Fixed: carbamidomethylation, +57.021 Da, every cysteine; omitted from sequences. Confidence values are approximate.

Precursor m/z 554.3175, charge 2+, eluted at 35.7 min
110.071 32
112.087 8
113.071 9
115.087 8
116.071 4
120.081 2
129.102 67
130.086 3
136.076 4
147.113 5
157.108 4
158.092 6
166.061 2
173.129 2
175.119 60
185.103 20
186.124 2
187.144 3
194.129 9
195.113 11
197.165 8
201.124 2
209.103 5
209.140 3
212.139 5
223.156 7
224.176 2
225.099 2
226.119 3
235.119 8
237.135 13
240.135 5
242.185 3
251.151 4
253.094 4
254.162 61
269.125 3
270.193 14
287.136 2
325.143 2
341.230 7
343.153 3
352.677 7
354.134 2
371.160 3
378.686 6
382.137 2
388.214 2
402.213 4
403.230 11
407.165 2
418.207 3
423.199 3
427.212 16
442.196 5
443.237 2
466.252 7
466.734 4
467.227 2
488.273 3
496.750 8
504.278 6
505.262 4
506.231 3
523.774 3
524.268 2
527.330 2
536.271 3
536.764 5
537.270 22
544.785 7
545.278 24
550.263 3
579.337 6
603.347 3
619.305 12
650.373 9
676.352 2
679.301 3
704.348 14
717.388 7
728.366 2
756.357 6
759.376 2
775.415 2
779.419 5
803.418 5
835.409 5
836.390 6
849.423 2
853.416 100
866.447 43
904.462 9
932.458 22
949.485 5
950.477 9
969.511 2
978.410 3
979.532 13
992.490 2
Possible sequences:
1) KISEALGPHR, 99%
Modifications: none | Molecular formula: C48H82N16O14 | Error: +0.7 ppm | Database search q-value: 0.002
Interpreted peaks: 110.071 -> immonium H, 112.087 -> immonium R-NH3, 157.108 -> y1-H2O, 158.092 -> y1-NH3, 175.119 -> y1, 224.176 -> b2-H2O, 242.185 -> b2, 466.252 -> y4, 579.337 -> y5, 650.373 -> y6, 779.419 -> y7, 849.423 -> y8-NH3, 866.447 -> y8, 979.532 -> y9

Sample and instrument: Proteolytic enzyme: trypsin. The spectra come from Orbitrap Exploris 480, and fragmentation was by HCD.